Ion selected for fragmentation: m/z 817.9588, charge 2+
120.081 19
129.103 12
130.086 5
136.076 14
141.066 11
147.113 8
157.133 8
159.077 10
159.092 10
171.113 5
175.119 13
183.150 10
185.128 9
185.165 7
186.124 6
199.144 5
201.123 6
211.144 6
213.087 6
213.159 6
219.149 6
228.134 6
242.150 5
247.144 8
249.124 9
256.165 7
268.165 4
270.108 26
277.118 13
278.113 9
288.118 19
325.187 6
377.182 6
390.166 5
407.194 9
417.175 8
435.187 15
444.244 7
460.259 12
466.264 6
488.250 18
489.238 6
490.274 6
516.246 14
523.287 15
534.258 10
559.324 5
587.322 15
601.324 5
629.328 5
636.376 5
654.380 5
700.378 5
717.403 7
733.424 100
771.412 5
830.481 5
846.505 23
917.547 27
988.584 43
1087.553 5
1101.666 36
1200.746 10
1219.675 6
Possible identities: {"GTEFVIAAIPLGGYVK": "near certain, 99%"}
Precursor error: -3.0 ppm; Explained intensity: 82%; Cleavages seen: 12 of 15; Measured neutral mass: 1633.903 Da
Ion assignments: y1 +K (147.113), y4 +GYV (466.264), y5 +G (523.287), y6 +L (636.376), y7 +P (733.424), y8 +I (846.505), y9 +A (917.547), y10 +A (988.584), y11 +I (1101.666), y12 +V (1200.746), b2 +GT (159.077), b3 +E (288.118), b4 +F (435.187), b5 +V (534.258), y1-H2O (129.103), y1-NH3 (130.086), b2-H2O (141.066), b3-H2O (270.108), b4-H2O (417.175), b5-H2O (516.246), b6-H2O (629.328), b8-H2O (771.412), a4 (407.194), int. IA-CO (157.133), int. LG (171.113), int. IP-CO (183.150), int. IA (185.128), int. VI-CO (185.165), int. IP (211.144), int. VI (213.159), int. FV-CO (219.149), int. LGG (228.134), int. FV (247.144), int. EF-CO (249.124), int. IAA (256.165), int. PLG (268.165), int. EF (277.118), int. GGY (278.113), int. PLGG (325.187), int. GGYV (377.182), int. PLGGY (488.250), int. PLGGYV (587.322), imm(F) (120.081), imm(Y) (136.076)

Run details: The peptides come from proteins digested with trypsin. Instrument for these spectra: Q Exactive.